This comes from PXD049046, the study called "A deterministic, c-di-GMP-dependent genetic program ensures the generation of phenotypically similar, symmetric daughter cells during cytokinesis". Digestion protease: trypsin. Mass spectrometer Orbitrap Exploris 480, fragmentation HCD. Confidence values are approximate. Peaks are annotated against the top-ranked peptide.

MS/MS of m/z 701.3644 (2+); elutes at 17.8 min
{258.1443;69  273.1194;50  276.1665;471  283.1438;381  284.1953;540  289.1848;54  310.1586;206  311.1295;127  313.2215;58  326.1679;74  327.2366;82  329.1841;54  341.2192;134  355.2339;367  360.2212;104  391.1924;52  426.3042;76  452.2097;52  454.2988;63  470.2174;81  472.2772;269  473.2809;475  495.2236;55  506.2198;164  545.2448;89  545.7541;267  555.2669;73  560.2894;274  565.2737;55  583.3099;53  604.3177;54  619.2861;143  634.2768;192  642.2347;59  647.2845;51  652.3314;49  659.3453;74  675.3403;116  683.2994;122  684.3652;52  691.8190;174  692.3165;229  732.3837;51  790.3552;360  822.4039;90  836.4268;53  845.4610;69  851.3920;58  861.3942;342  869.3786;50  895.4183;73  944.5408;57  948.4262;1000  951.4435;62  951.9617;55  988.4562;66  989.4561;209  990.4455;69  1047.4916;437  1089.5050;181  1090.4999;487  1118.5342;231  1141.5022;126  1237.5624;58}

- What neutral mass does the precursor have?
  1400.714 Da, from (m/z − 1.00728) × 2.

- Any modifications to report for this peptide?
  Affirmative: deamidation on N8.

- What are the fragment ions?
  y3 = 289.1848 | y4 = 360.2212 | y7 = 675.3403 | y8 = 790.3552 | y9 = 861.3942 | y10 = 948.4262 | y11 = 1047.4916 | y12 = 1118.5342 | b3 = 284.1953 | b4 = 355.2339 | b5 = 454.2988 | a4 = 327.2366 | a5 = 426.3042 | internal AVS = 258.1443

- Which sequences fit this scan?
  GILAVSAN[Deamidated]DAEAAAK
Match confidence: 98%

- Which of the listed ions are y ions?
  y3, y4, y7, y8, y9, y10, y11 and y12.

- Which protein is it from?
  Succinate--CoA ligase [ADP-forming] subunit beta (sucC, Q1D6I9), residues 22 to 36.

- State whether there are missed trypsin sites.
  The peptide contains none.

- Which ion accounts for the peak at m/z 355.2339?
  Ion: b4. m/z: 355.2339. Corresponds to the first 4 residues (GILA), charge 1+.